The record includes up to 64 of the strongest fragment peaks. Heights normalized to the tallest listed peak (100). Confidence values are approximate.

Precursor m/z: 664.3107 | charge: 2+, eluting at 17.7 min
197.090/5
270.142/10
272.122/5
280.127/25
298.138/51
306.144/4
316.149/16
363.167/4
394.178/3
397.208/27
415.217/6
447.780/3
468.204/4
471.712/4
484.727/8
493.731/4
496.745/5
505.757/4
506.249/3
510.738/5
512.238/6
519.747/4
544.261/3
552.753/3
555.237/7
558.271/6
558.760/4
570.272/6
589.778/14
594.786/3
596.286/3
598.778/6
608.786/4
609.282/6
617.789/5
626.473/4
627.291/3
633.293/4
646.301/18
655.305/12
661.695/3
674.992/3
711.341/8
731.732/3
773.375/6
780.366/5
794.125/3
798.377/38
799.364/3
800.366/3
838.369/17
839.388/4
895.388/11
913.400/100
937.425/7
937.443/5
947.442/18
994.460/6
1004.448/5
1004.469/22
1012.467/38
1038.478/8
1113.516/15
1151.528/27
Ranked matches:
* [Acetyl]-ATTVDSRSSGFTG (0.99)
Molecular formula: C54H86N16O23
Calculated monoisotopic mass: 1326.6052 Da
Precursor error: +1.3 ppm
Matched intensity: 67%
Bond coverage: 10 of 12
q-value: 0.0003
From protein: V-type proton ATPase subunit B, kidney isoform (Atp6v1b1, Q91YH6)
Taxon: Mus musculus
Stretches of unproven order: A1-T2, T12-G13
Peaks accounted for: [(197.090, "b2-H2O"), (298.138, "b3-H2O"), (306.144, "y3-H2O"), (316.149, "b3"), (363.167, "y4-H2O"), (397.208, "b4-H2O"), (415.217, "b4"), (468.204, "y5"), (493.731, "b10-H2O++"), (512.238, "b5-H2O"), (555.237, "y6"), (598.778, "y12-H2O++"), (617.789, "b12-H2O++"), (655.305, "precursor-H2O++"), (711.341, "y7"), (773.375, "b7"), (780.366, "y8-H2O"), (798.377, "y8"), (895.388, "y9-H2O"), (913.400, "y9"), (947.442, "b9"), (994.460, "y10-H2O"), (1004.469, "b10"), (1012.467, "y10"), (1113.516, "y11"), (1151.528, "b11")]

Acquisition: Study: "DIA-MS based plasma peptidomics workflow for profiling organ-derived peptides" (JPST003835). The origin of the sample is Mus musculus. Sample details: material: kidney; extract: endogenous peptide extract. Peptides analyzed as is, no protease digest. MS used: timsTOF HT.